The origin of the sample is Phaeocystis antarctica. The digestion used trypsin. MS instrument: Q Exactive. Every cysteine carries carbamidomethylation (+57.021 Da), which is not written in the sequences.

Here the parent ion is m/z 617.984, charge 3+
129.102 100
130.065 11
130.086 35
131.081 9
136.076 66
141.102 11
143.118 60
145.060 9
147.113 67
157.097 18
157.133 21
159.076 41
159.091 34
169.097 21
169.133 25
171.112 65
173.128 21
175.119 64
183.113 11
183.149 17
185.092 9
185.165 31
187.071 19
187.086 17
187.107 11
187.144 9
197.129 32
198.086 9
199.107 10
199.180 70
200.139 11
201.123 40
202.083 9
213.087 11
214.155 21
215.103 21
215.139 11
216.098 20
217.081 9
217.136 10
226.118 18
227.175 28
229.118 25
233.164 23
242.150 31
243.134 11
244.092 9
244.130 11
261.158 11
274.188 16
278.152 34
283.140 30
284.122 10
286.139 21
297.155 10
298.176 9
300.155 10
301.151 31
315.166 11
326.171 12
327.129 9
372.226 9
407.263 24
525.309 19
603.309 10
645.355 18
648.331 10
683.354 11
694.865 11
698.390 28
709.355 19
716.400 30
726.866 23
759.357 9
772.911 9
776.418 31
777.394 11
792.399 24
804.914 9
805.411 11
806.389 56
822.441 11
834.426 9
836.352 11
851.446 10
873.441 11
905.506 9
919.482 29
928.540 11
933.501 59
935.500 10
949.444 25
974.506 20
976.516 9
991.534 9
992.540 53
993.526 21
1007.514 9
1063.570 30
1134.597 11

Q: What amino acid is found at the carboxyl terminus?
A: K (lysine).

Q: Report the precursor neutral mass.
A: The calculation (m/z − 1.00728) × 3 returns 1850.930 Da.

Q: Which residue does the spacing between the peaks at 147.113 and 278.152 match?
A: The two peaks differ by 131.039; this matches methionine (M), residue mass 131.040.

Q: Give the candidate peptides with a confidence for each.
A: SGVGVSSMGVM(+15.99)KPDLIMK
Probability correct: 90%
Next best: SGVGVSSM(+15.99)GVMKPDLIMK [5%]

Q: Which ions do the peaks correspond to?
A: y1-18 (129.10); y1-17 (130.09); b2 (145.06); y1 (147.11); b3-18 (226.12); b3 (244.13); y2 (278.15); b4-18 (283.14); b4 (301.15); y12(2+) (683.35); y13-64(2+) (694.87); y6-18 (698.39); y6 (716.40); y13(2+) (726.87); y15-64(2+) (772.91); y15(2+) (804.91); y15(2+) isotope (805.41); y8-17 (974.51); y8 (991.53)

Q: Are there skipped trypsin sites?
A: The peptide contains none.

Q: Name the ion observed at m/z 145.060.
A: mz=145.060; ion=b2; description=the first 2 residues (SG), charge 1+